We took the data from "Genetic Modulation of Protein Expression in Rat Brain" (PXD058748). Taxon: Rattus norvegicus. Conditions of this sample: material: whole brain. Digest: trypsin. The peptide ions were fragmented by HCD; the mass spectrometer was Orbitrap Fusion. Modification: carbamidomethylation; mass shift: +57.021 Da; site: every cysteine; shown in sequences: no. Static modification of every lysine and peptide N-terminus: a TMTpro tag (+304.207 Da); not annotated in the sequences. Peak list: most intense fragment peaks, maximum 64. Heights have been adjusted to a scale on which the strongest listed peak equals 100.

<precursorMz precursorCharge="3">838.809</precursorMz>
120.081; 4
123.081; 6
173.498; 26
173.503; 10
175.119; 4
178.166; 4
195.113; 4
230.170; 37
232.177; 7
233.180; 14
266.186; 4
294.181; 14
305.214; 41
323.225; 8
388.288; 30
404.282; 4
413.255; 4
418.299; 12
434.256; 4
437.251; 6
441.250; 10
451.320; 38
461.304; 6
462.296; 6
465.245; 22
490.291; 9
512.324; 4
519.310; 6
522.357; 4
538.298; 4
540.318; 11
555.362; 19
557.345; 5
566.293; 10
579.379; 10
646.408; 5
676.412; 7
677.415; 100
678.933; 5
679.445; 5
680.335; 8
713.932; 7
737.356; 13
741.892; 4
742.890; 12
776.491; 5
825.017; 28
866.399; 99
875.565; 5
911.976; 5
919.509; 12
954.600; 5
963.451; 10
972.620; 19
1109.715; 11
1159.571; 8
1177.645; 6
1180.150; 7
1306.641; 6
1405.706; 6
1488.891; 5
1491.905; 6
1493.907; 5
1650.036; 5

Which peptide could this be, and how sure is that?
CTNGEPPVFVKPEK
Match confidence: 99%

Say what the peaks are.
451.320 is y1, 677.415 is y3, 1109.715 is y4, 555.362 is y4++, 776.491 is y8++, 825.017 is y9++, 465.245 is b1, 566.293 is b2, 680.335 is b3, 737.356 is b4, 866.399 is b5, 963.451 is b6, 1159.571 is b8, 1306.641 is b9, 1405.706 is b10, 919.509 is b11++, 437.251 is a1, 538.298 is a2, 195.113 is internal PP, 294.181 is internal PPV, 441.250 is internal PPVF, 540.318 is internal PPVFV, 679.445 is internal FVK, 875.565 is internal PVFVK, 972.620 is internal PPVFVK, 120.081 is F immonium, 305.214 is cleaved tag

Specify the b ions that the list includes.
b1, b2, b3, b4, b5, b6, b8, b9, b10 and b11.

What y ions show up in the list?
y1, y3, y4, y8 and y9.

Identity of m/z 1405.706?
That peak, m/z 1405.706, is b10: the first 10 residues (CTNGEPPVFV), charge 1+.

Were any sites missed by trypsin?
None were missed.